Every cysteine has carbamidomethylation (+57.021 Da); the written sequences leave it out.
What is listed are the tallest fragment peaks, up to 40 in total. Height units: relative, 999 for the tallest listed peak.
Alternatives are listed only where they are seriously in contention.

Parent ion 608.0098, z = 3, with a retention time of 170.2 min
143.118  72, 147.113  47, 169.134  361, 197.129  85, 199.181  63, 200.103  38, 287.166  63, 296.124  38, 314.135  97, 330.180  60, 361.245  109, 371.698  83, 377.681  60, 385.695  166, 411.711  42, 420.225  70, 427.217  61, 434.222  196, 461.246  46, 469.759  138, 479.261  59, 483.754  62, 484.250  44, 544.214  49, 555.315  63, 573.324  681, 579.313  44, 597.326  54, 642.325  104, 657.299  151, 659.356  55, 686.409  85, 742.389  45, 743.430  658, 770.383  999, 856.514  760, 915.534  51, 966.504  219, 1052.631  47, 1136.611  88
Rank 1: ILDHYQPVLGLPDTLK (prob. 99%)
Molecular formula: C85H136N20O24 | Calculated monoisotopic mass: 1821.0036 Da | Intensity explained: 84% | Bond coverage: 10 of 15 | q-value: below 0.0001 | Observed mass: 1821.008 Da
Fragment ions:
143.118  72 [none], 147.113  47 [y1], 169.134  361 [PV-28 internal], 197.129  85 [PV internal], 199.181  63 [a2], 200.103  38 [none], 287.166  63 [y5^2+], 296.124  38 [PDT-18 internal], 314.135  97 [PDT internal], 330.180  60 [none], 361.245  109 [y3], 371.698  83 [none], 377.681  60 [none], 385.695  166 [b6^2+], 411.711  42 [none], 420.225  70 [none], 427.217  61 [LPDT internal], 434.222  196 [b7^2+], 461.246  46 [none], 469.759  138 [none], 479.261  59 [b4], 483.754  62 [b8^2+], 484.250  44 [none], 544.214  49 [DHYQ internal], 555.315  63 [y5-18], 573.324  681 [y5], 579.313  44 [none], 597.326  54 [none], 642.325  104 [b5], 657.299  151 [none], 659.356  55 [none], 686.409  85 [y6], 742.389  45 [a6], 743.430  658 [y7], 770.383  999 [b6], 856.514  760 [y8], 915.534  51 [none], 966.504  219 [b8], 1052.631  47 [y10], 1136.611  88 [b10]

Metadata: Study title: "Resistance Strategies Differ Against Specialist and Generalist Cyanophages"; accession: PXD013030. The sample: organism: Synechococcus; treatment: cyanophage infection. Proteolysis was carried out with trypsin. Instrument used: Q Exactive. Fragmentation used: HCD.